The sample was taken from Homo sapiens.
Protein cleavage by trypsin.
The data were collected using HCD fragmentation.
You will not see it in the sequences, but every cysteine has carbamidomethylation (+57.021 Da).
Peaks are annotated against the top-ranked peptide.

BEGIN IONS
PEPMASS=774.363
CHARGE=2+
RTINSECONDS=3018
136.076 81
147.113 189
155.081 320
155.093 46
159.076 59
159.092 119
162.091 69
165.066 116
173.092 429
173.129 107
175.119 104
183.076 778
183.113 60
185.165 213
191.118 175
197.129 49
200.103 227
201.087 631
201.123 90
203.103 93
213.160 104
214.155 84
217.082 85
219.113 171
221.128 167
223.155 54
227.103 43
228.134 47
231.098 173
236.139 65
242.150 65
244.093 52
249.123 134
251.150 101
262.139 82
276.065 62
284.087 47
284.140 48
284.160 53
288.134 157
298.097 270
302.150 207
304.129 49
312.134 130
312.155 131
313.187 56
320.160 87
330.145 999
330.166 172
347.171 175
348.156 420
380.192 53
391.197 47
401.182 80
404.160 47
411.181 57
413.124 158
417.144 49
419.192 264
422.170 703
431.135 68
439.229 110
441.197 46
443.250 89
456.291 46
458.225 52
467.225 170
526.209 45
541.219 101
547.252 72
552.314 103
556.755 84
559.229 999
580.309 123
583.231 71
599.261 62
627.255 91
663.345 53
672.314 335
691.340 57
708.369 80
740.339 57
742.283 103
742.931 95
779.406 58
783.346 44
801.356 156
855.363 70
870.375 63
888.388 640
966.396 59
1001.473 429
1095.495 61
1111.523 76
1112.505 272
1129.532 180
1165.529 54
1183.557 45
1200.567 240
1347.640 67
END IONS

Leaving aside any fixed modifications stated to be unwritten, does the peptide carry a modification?
Yes (acetylation on the N-terminus).

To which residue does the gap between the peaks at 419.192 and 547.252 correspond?
The two peaks differ by 128.060; this matches glutamine (Q), residue mass 128.059.

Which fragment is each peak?
147.113 (y1) | 262.139 (y2) | 422.170 (y3) | 559.229 (y4) | 672.314 (y5) | 801.356 (y6) | 401.182 (y6^2) | 888.388 (y7) | 1001.473 (y8) | 1129.532 (y9) | 1200.567 (y10) | 1347.640 (y11) | 201.087 (b2) | 348.156 (b3) | 419.192 (b4) | 547.252 (b5) | 404.160 (y3-18) | 541.219 (y4-18) | 783.346 (y6-18) | 870.375 (y7-18) | 1111.523 (y9-18) | 1112.505 (y9-17) | 556.755 (y9-17^2) | 183.076 (b2-18) | 330.145 (b3-18) | 173.092 (a2) | 320.160 (a3) | 391.197 (a4) | 173.129 (int. LS-28) | 183.113 (int. LS-18) | 191.118 (int. FA-28) | 200.103 (int. AQ) | 201.123 (int. LS) | 214.155 (int. QL-28) | 217.082 (int. SE) | 219.113 (int. FA) | 221.128 (int. TF-28) | 223.155 (int. LH-28) | 242.150 (int. QL) | 249.123 (int. TF) | 251.150 (int. LH) | 276.065 (int. CD) | 298.097 (int. HC) | 312.155 (int. LSE-18) | 313.187 (int. AQL) | 330.166 (int. LSE) | 347.171 (int. FAQ) | 380.192 (int. ELH) | 411.181 (int. LHC) | 413.124 (int. HCD) | 443.250 (int. LSEL) | 458.225 (int. QLSE) | 467.225 (int. SELH) | 526.209 (int. LHCD)

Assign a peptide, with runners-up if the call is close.
1. [Acetyl]-GTFAQLSELHCDK (high, 99%)

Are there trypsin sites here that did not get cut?
No, none.

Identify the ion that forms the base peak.
The peak at m/z 330.145 comes from b3-18, that is, the first 3 residues (GTF), charge 1+ after loss of water.

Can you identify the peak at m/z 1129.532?
m/z 1129.532, ion y9, the last 9 residues (QLSELHCDK), charge 1+.

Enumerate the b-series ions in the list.
b2, b3, b4 and b5.